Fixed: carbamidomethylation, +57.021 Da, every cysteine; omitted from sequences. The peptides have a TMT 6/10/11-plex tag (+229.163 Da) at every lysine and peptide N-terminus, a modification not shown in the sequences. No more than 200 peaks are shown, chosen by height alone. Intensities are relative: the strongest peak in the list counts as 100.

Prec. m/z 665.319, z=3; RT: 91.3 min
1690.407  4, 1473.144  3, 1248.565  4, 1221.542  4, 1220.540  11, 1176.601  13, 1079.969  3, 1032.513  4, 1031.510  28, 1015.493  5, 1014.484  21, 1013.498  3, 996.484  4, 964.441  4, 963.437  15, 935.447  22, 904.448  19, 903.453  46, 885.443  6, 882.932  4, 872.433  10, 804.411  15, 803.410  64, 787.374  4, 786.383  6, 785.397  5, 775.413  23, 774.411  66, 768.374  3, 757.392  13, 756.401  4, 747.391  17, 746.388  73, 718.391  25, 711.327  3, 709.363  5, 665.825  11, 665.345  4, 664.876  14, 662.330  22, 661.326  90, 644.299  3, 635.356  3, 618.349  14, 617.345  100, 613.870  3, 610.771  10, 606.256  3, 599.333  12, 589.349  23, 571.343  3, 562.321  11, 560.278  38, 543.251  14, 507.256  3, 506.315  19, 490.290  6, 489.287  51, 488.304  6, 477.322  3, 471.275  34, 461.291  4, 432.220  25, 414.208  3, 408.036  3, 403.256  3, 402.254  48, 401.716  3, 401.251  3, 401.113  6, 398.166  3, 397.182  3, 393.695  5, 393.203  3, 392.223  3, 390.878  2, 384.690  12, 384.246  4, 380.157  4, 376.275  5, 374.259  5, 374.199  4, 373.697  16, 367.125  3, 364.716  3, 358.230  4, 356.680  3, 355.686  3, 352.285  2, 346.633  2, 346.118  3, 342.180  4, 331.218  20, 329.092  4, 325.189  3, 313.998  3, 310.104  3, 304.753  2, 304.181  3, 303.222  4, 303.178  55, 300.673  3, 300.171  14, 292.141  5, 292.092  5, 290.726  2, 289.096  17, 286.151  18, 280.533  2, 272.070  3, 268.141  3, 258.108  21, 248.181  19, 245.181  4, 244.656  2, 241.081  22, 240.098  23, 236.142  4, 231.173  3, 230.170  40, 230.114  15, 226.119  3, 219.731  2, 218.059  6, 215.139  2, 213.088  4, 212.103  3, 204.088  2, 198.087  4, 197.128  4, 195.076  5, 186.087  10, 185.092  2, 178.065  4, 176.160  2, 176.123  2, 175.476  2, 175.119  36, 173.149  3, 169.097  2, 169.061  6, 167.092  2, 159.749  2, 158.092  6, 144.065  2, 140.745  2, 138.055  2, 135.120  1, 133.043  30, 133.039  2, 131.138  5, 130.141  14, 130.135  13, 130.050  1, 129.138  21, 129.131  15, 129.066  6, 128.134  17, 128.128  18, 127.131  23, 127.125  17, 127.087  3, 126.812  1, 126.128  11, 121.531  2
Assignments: 175.119 (y1); 303.178 (y2); 432.220 (y3); 560.278 (y4); 661.326 (y5); 774.411 (y6); 903.453 (y7); 1031.510 (y8); 1248.565 (y10); 331.218 (b1); 402.254 (b2); 489.287 (b3); 617.345 (b4); 746.388 (b5); 803.410 (b6); 963.437 (b7); 1220.540 (b9); 158.092 (y1-NH3); 286.151 (y2-NH3); 414.208 (y3-H2O); 543.251 (y4-NH3); 644.299 (y5-NH3); 756.401 (y6-H2O); 885.443 (y7-H2O); 1013.498 (y8-H2O); 1014.484 (y8-NH3); 507.256 (y8-H2O(2+)); 384.246 (b2-H2O); 471.275 (b3-H2O); 599.333 (b4-H2O); 785.397 (b6-H2O); 786.383 (b6-NH3); 303.222 (a1); 374.259 (a2); 461.291 (a3); 589.349 (a4); 718.391 (a5); 775.413 (a6); 935.447 (a7); 197.128 (internal LT-H2O); 212.103 (internal TQ-H2O); 215.139 (internal LT); 218.059 (internal GC); 230.114 (internal TQ); 240.098 (internal QE-H2O); 258.108 (internal QE); 289.096 (internal CQ); 346.118 (internal GCQ); 133.043 (imm C(cam)); 230.170 (whole tag); 126.128 (reporter); 127.125 (reporter); 127.131 (reporter); 128.128 (reporter); 128.134 (reporter); 129.131 (reporter); 129.138 (reporter); 130.135 (reporter); 130.141 (reporter); 131.138 (reporter); 176.123 (y1 iso1); 231.173 (whole tag iso1); 304.181 (y2 iso1); 403.256 (b2 iso1); 490.290 (b3 iso1); 618.349 (b4 iso1); 662.330 (y5 iso1); 747.391 (b5 iso1); 804.411 (b6 iso1); 964.441 (b7 iso1); 1015.493 (y8-NH3 iso1); 1032.513 (y8 iso1); 1221.542 (b9 iso1)
Peptide call: TASQEGCQELTQEQR (confidence 99%)
Mods: only the fixed ones | Backbone bonds with an ion: 14 of 14 | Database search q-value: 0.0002 | Protein: Peroxisomal ATPase PEX1 (PEX1, O43933) | Location: 1179-1193 | Species: Homo sapiens | Neutral mass: 1992.935 Da | Stretches of unproven order: none

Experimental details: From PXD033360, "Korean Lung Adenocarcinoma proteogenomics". The analysed material came from Homo sapiens. Sample conditions: material: lung tissue; clinical group: never-smoker lung adenocarcinoma without EGFR or ALK alteration; extract: tryptic peptides, high-pH reversed-phase fraction, global proteome; fraction: 1. Peptides were generated by digestion with trypsin. Setup: Q Exactive, HCD.